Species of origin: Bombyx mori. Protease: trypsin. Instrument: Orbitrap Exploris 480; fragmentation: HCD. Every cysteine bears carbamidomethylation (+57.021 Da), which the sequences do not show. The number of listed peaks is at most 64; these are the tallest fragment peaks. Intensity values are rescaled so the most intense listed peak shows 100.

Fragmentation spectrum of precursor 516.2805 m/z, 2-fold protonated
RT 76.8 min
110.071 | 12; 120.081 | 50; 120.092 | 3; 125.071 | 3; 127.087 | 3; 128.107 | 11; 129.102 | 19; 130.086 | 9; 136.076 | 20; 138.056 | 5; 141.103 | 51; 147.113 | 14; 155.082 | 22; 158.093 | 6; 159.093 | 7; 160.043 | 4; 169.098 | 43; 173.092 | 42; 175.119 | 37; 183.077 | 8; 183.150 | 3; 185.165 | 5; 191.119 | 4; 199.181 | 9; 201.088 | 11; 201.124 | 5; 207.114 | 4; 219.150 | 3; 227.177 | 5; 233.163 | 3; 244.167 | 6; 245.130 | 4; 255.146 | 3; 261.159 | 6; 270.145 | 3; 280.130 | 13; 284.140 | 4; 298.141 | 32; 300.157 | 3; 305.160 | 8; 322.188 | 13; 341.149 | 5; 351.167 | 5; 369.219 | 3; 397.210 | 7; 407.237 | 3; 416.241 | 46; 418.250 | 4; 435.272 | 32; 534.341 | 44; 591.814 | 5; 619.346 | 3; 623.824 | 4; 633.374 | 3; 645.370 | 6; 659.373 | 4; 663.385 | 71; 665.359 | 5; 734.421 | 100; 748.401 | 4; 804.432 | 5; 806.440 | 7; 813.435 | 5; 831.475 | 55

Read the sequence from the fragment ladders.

The precursor appears at m/z 516.2805 with charge 2+; its neutral mass is 1030.546 Da.

y series | from C-terminus | start H2O + H+ (19.018):
y1 175.119: +156.101 = R
y2 322.188: +147.069 = F
y3 435.272: +113.084 = L/I
y4 534.341: +99.069 = V
y5 663.385: +129.044 = E
y6 734.421: +71.036 = A
y7 831.475: +97.054 = P
Remaining mass between the last y ion and MH+: 200.08 = possibly A + E

b ladder as read from the N-terminus, with a proton (1.007) as the base:
b2 201.088: +200.081 = possibly A + E
b3 298.141: +97.053 = P

Reading, N- to C-terminus: {200.081}PAEVLFR (unresolved stretches are given as masses). L is written for L/I.

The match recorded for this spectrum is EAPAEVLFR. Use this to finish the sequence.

200.081: EA, 200.080 by calculation
Total: 1030.545 Da calculated, 1030.546 Da from the precursor.

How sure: 99%
Fragment annotation: imm(F) 120.081, internal AP-CO 141.103, y1-NH3 158.093, internal AP 169.098, a2 173.092, y1 175.119, b2-H2O 183.077, b2 201.088, internal LF 261.159, a3 270.145, b3-H2O 280.130, b3 298.141, internal AEV 300.157, y2-NH3 305.160, y2 322.188, b4-H2O 351.167, internal PAEV 397.210, y7-H2O^2+ 407.237, y7^2+ 416.241, y3-NH3 418.250, y3 435.272, y4 534.341, y5-H2O 645.370, y5 663.385, y6 734.421, y7 831.475